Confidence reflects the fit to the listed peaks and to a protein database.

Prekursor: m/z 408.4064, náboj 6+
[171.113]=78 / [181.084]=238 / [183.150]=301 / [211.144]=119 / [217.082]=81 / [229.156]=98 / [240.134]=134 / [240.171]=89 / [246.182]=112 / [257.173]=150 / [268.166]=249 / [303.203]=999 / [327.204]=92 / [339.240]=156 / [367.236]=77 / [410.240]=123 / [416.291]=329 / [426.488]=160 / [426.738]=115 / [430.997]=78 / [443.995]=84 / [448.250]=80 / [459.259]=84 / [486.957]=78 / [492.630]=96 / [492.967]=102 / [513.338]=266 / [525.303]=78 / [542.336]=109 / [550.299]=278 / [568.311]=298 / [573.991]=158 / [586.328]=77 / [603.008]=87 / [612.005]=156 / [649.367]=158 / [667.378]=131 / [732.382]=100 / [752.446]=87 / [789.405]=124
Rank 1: KKVADKQIRIEGHTDNVPIGVK - 90%
Modified residues: none
Precursor mass error: +3.4 ppm
Matched intensity: 59%
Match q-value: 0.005
Observed mass: 2444.395 Da
Cleavage: one end was not made by the enzyme
What each peak is:
[171.113]=78 <VA internal> / [181.084]=238 <unknown> / [183.150]=301 <PI-CO internal> / [211.144]=119 <PI internal> / [217.082]=81 <TD internal> / [229.156]=98 <y2-NH3> / [240.134]=134 <unknown> / [240.171]=89 <b2-NH3> / [246.182]=112 <y2> / [257.173]=150 <y5++> / [268.166]=249 <PIG internal> / [303.203]=999 <y3> / [327.204]=92 <b6-NH3++> / [339.240]=156 <b3-NH3> / [367.236]=77 <VPIG internal> / [410.240]=123 <unknown> / [416.291]=329 <y4> / [426.488]=160 <unknown> / [426.738]=115 <unknown> / [430.997]=78 <unknown> / [443.995]=84 <unknown> / [448.250]=80 <unknown> / [459.259]=84 <unknown> / [486.957]=78 <unknown> / [492.630]=96 <unknown> / [492.967]=102 <unknown> / [513.338]=266 <y5> / [525.303]=78 <b5-NH3> / [542.336]=109 <b5> / [550.299]=278 <unknown> / [568.311]=298 <unknown> / [573.991]=158 <b15+++> / [586.328]=77 <unknown> / [603.008]=87 <unknown> / [612.005]=156 <b16+++> / [649.367]=158 <unknown> / [667.378]=131 <unknown> / [732.382]=100 <unknown> / [752.446]=87 <b13++> / [789.405]=124 <unknown>

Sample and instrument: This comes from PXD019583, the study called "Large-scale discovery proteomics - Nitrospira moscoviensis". The analysed material came from Nitrospira moscoviensis. Experimental condition: strain: M-1; genome: NZ_CP011801.1; material: cells; medium: NOB mineral salts medium with nitrite; setting: membrane bioreactor, steady state; extract: membrane protein fraction (DDM solubilised). The protease used was chymotrypsin. Spectra from Q Exactive.